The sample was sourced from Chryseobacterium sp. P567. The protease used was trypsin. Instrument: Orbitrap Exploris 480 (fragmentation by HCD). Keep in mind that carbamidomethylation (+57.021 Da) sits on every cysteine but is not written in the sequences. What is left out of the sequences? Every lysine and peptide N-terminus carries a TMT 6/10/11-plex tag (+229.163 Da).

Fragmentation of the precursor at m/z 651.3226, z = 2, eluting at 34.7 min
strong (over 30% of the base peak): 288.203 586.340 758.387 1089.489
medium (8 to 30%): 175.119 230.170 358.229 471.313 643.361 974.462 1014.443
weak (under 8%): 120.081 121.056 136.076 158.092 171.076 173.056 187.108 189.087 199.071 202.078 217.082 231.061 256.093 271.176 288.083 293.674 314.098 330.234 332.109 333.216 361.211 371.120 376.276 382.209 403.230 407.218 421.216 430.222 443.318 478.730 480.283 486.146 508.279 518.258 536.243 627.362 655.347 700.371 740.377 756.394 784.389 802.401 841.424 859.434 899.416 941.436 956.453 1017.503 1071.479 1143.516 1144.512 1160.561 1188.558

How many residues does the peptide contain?
A total of 8 residues.

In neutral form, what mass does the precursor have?
Evaluating 2 × (m/z − 1.00728) gives 1300.631 Da.

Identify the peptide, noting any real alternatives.
MFFEN(deam)DIR (confidence 99%)

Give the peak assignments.
120.081 Imm-F | 158.092 y1-NH3 | 175.119 y1 | 230.170 intact tag | 271.176 y2-NH3 | 288.203 y2 | 333.216 a1 | 361.211 b1 | 403.230 y3 | 480.283 a2 | 508.279 b2 | 518.258 y4 | 655.347 b3 | 756.394 a4 | 784.389 b4 | 899.416 b5 | 941.436 y7 | 1014.443 b6

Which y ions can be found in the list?
y1, y2, y3, y4 and y7.